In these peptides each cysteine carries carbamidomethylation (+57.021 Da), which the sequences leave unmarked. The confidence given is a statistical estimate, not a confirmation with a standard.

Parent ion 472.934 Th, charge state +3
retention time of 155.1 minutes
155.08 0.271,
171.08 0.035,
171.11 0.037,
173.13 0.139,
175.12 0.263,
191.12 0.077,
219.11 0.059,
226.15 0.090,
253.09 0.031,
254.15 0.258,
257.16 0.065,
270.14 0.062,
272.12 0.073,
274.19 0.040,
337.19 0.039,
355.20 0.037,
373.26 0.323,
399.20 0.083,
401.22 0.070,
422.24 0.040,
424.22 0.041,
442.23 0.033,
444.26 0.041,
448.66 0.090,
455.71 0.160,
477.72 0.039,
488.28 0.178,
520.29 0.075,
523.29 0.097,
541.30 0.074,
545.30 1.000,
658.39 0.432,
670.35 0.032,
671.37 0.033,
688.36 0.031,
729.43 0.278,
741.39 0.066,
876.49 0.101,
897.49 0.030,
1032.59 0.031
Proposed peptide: TSVPGVFAIGDVVR
Probability: 0.99
Molecular formula: C64H105N17O19
Calculated monoisotopic mass: 1415.7773 Da
Cleavages seen: 10 of 13
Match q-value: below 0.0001
Organism: Pseudomonas aeruginosa
Neutral mass: 1415.780 Da
Stretches of unproven order: T1-P4
Peak identities: 175.12 -> y1, 274.19 -> y2, 373.26 -> y3, 488.28 -> y4, 545.30 -> y5, 658.39 -> y6, 729.43 -> y7, 876.49 -> y8, 1032.59 -> y10, 442.23 -> b5, 541.30 -> b6, 688.36 -> b7, 257.16 -> y2-NH3, 171.08 -> b2-H2O, 270.14 -> b3-H2O, 424.22 -> b5-H2O, 523.29 -> b6-H2O, 670.35 -> b7-H2O, 741.39 -> b8-H2O, 155.08 -> internal PG, 171.11 -> internal IG, 191.12 -> internal FA-CO, 219.11 -> internal FA, 254.15 -> internal VPG, 272.12 -> internal GDV, 401.22 -> internal PGVF

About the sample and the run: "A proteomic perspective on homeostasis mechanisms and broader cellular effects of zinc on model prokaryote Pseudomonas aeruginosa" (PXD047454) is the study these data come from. Sample organism: Pseudomonas aeruginosa PAO1. Sample conditions: material: cells; medium: M9 minimal medium; time: 16 h (mid-log phase). Digestion was done with trypsin. Spectrometer: Q Exactive.